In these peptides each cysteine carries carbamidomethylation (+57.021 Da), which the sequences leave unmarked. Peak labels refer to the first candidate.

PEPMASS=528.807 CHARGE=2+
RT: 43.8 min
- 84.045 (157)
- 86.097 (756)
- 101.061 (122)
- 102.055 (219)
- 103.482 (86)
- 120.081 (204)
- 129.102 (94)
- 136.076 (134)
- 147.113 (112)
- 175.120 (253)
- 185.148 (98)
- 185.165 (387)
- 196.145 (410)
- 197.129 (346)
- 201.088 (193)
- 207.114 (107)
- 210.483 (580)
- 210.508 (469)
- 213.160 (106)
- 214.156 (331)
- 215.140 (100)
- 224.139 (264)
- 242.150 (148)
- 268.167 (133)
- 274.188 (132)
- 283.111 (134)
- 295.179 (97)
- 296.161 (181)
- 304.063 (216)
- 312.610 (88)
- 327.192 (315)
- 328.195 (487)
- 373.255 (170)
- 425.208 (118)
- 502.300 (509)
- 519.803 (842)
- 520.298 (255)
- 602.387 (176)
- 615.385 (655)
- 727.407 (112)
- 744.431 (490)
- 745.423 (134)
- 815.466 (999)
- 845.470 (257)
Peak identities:
175.120 → y1 +R
274.188 → y2 +V
373.255 → y3 +V
502.300 → y4 +E
615.385 → y5 +L
744.431 → y6 +E
815.466 → y7 +A
242.150 → b2 +QL
727.407 → y6-NH3
224.139 → b2-H2O
295.179 → b3-H2O
296.161 → b3-NH3
425.208 → b4-NH3
214.156 → a2
519.803 → prec-H2O^2
520.298 → prec-NH3^2
201.088 → int(AE)
84.045 → Imm-E-H2O
86.097 → Imm-L/I
102.055 → Imm-E
Peptide candidates:
* QLAELEVVR	high
Modified residues: none; Molecular formula: C46H81N13O15; Share of listed intensity explained: 57%; Bonds covered: 7 of 8; From protein: Hexokinase (HXK, Q969A8); Position in protein: 12-20; Protein's organism: Toxoplasma gondii; Measured neutral mass: 1055.599 Da; Residues whose order the peaks leave open: Q1-L2

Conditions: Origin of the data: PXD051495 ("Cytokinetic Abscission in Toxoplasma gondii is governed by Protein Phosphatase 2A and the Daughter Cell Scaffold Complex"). Source species: Toxoplasma gondii. Parasite lysates immunoprecipitated with anti-Ty or anti-myc on protein A beads; iST kit (IP) or urea/trypsin in-solution digestion (input); nanoLC C18 90 min gradient, Q Exactive HF, data-dependent HCD. Peptides were produced with trypsin as the protease. Run on Q Exactive HF.